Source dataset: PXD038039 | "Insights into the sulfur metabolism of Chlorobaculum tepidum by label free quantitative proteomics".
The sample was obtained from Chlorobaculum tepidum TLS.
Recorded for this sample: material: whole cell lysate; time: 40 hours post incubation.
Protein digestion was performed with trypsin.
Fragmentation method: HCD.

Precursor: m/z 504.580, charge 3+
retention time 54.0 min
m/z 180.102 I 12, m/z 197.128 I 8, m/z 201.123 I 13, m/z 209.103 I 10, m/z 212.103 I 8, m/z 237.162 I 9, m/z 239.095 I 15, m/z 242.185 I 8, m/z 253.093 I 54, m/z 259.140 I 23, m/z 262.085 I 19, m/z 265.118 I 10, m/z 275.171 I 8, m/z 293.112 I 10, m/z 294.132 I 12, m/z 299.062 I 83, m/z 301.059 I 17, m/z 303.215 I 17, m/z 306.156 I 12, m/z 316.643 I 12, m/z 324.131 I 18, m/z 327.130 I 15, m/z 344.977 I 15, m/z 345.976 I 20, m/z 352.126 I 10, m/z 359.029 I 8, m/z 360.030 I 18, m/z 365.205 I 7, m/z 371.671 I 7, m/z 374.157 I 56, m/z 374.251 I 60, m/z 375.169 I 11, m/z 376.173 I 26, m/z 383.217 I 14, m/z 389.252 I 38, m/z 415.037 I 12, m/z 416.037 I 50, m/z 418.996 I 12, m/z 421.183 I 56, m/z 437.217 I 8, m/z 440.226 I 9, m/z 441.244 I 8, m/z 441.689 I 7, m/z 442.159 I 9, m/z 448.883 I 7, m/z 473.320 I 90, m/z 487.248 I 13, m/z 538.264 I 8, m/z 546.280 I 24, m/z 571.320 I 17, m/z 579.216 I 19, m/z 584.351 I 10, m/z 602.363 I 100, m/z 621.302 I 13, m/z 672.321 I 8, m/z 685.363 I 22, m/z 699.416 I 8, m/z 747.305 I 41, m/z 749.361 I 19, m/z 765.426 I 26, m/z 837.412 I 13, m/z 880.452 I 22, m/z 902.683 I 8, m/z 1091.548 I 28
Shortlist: {"PAHDPNDYEVAKR": 0.99}
PTMs: none | Theoretical neutral mass: 1510.7165 Da | Share of listed intensity explained: 53% | Bonds covered: 9 of 12 | Protein match: Valine--tRNA ligase (valS, Q8KC74) | Taxon: Chlorobaculum tepidum | Termini: one end was not made by the enzyme | Residues whose order the peaks leave open: P1-A2, P5-N6, K12-R13
Annotated peaks:
m/z 180.102 I 12 = ?, m/z 197.128 I 8 = ?, m/z 201.123 I 13 = ?, m/z 209.103 I 10 = internal AH, m/z 212.103 I 8 = internal PN, m/z 237.162 I 9 = y4²⁺, m/z 239.095 I 15 = ?, m/z 242.185 I 8 = ?, m/z 253.093 I 54 = internal HD, m/z 259.140 I 23 = ?, m/z 262.085 I 19 = ?, m/z 265.118 I 10 = internal YE-CO, m/z 275.171 I 8 = ?, m/z 293.112 I 10 = internal YE, m/z 294.132 I 12 = ?, m/z 299.062 I 83 = ?, m/z 301.059 I 17 = ?, m/z 303.215 I 17 = y2, m/z 306.156 I 12 = b3, m/z 316.643 I 12 = b6²⁺, m/z 324.131 I 18 = internal AHD, m/z 327.130 I 15 = internal DPN, m/z 344.977 I 15 = ?, m/z 345.976 I 20 = ?, m/z 352.126 I 10 = ?, m/z 359.029 I 8 = ?, m/z 360.030 I 18 = ?, m/z 365.205 I 7 = ?, m/z 371.671 I 7 = ?, m/z 374.157 I 56 = b7²⁺, m/z 374.251 I 60 = y3, m/z 375.169 I 11 = ?, m/z 376.173 I 26 = ?, m/z 383.217 I 14 = y6²⁺, m/z 389.252 I 38 = ?, m/z 415.037 I 12 = ?, m/z 416.037 I 50 = ?, m/z 418.996 I 12 = ?, m/z 421.183 I 56 = b4, m/z 437.217 I 8 = ?, m/z 440.226 I 9 = ?, m/z 441.244 I 8 = ?, m/z 441.689 I 7 = ?, m/z 442.159 I 9 = internal DPND, m/z 448.883 I 7 = ?, m/z 473.320 I 90 = y4, m/z 487.248 I 13 = ?, m/z 538.264 I 8 = ?, m/z 546.280 I 24 = y9²⁺, m/z 571.320 I 17 = ?, m/z 579.216 I 19 = ?, m/z 584.351 I 10 = y5-H2O, m/z 602.363 I 100 = y5, m/z 621.302 I 13 = ?, m/z 672.321 I 8 = y11²⁺, m/z 685.363 I 22 = ?, m/z 699.416 I 8 = ?, m/z 747.305 I 41 = b7, m/z 749.361 I 19 = ?, m/z 765.426 I 26 = y6, m/z 837.412 I 13 = ?, m/z 880.452 I 22 = y7, m/z 902.683 I 8 = ?, m/z 1091.548 I 28 = y9